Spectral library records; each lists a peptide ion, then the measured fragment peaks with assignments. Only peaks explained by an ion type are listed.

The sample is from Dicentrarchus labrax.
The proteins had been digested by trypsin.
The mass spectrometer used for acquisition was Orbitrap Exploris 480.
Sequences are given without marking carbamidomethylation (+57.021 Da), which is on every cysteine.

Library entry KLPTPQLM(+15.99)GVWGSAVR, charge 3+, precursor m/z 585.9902
129.1022(62) (int(GV-CO)); 157.0968(5) (int(GV)); 159.0917(22) (imm(W)); 171.1128(6) (int(AV));
175.1189(16) (y1); 199.1075(5) (int(PT)); 226.1187(12) (int(PQ)); 242.1861(9) (b2);
329.6689(19) (y6-NH3^2+); 333.2022(4) (b6^2+); 432.2575(9) (y4); 440.2882(8) (b4);
486.2364(5) (int(PQLM(+15.99))); 489.2781(48) (y5); 626.8452(6) (y12-CH4SO^2+); 642.3266(5) (int(PQLM(+15.99)GV));
658.8420(9) (y12^2+); 665.3981(13) (b6); 675.3573(100) (y6); 774.4264(5) (y7);
778.4825(10) (b7); 831.4470(33) (y8); 914.4818(6) (y9-CH4SO); 978.4822(7) (y9);
982.5401(12) (b9); 1027.5634(4) (y10-CH4SO); 1081.6147(6) (b10); 1091.5725(4) (y10)
Match probability: 99%

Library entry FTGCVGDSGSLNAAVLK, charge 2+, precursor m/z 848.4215
120.0808(28) (imm(F)); 129.1022(23) (y1-H2O); 130.0863(7) (y1-NH3); 133.0431(16) (imm(C(cam)));
147.1129(18) (y1); 218.0596(22) (int(GC)); 221.1284(20) (a2); 231.1136(7) (b2-H2O);
249.1236(20) (b2); 260.1968(17) (y2); 288.1344(14) (b3-H2O); 317.1277(7) (int(GCV));
319.1068(11) (int(TGC)); 359.2650(9) (y3); 430.3022(10) (y4); 438.1807(13) (a4);
466.1751(18) (b4); 501.3403(8) (y5); 615.3829(10) (y6); 728.4664(6) (y7);
959.5535(29) (y10); 1074.5779(18) (y11); 1113.5883(6) (y12-H2O); 1131.6003(100) (y12);
1230.6700(33) (y13); 1447.7239(13) (y15)
Match probability: 99%

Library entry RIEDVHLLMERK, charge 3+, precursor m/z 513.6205
129.1022(36) (y1-H2O); 130.0862(9) (y1-NH3); 147.1127(14) (y1); 237.1346(19) (int(VH));
303.2144(8) (y2); 350.2174(8) (int(VHL)); 375.6980(98) (b6^2+); 399.2340(9) (b3);
432.2423(24) (b7^2+); 463.7666(21) (y7^2+); 497.2336(11) (b4-NH3); 563.2976(38) (y4);
613.3300(100) (b5); 676.3813(89) (y5); 750.3900(29) (b6); 789.4655(71) (y6)
Match probability: 99%

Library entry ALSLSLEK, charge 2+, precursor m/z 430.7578
129.1021(5) (y1-H2O); 130.0862(3) (y1-NH3); 147.1127(7) (y1); 157.1334(100) (a2);
173.1282(11) (int(LS-CO)); 185.1282(25) (b2); 201.1230(11) (int(LS)); 243.1335(2) (int(LE));
254.1493(2) (b3-H2O); 258.1447(7) (y2-H2O); 270.1447(6) (int(SLS-H2O)); 272.1594(3) (b3);
276.1552(11) (y2); 288.1555(7) (int(SLS)); 329.6929(3) (y6-H2O^2+); 330.1678(3) (int(SLE));
386.2322(2) (y7-H2O^2+); 389.2386(7) (y3); 401.2378(2) (int(LSLS)); 421.7535(2) (parent-H2O^2+);
476.2710(20) (y4); 589.3549(11) (y5); 658.3751(4) (y6-H2O); 676.3868(84) (y6);
771.4612(1) (y7-H2O); 789.4703(5) (y7)
Match probability: 99%

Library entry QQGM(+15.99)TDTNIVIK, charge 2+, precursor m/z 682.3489
129.1023(100) (y1-H2O); 130.0864(23) (y1-NH3); 147.1129(59) (y1); 240.0984(22) (b2-NH3);
260.1970(34) (y2); 297.1200(25) (b3-NH3); 359.2647(20) (y3); 673.3429(33) (parent-H2O^2+);
802.4744(17) (y7); 874.3311(16) (b8-H2O); 903.5132(30) (y8); 988.4136(16) (b9-NH3);
1043.5775(15) (y10-CH4SO); 1107.5807(17) (y10)
Match probability: 99%

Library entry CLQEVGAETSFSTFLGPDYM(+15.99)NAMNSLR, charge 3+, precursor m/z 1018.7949
120.0806(100) (imm(F)); 136.0755(10) (imm(Y)); 175.1194(12) (y1); 213.0867(10) (int(PD));
246.1268(18) (a2); 258.1082(9) (int(QE)); 270.1088(9) (int(GPD)); 274.1228(12) (b2);
375.2352(8) (y3); 402.1799(16) (b3); 489.2787(12) (y4); 531.2223(21) (b4);
620.3217(11) (y5); 630.2908(20) (b5); 664.2919(29) (y11^2+); 691.3602(7) (y6);
692.8019(16) (y12^2+); 758.3515(11) (b7); 805.3966(14) (y7); 887.3923(12) (b8);
952.4354(15) (y8); 988.4440(8) (b9); 1051.4989(9) (y9-CH4SO); 1057.4619(12) (b10-H2O);
1115.4967(12) (y9); 1230.5272(7) (y10); 1263.5793(23) (y11-CH4SO); 1320.5969(42) (y12-CH4SO);
1327.5763(42) (y11); 1384.5986(64) (y12); 1433.6890(10) (y13-CH4SO); 1497.6812(16) (y13)
Match probability: 99%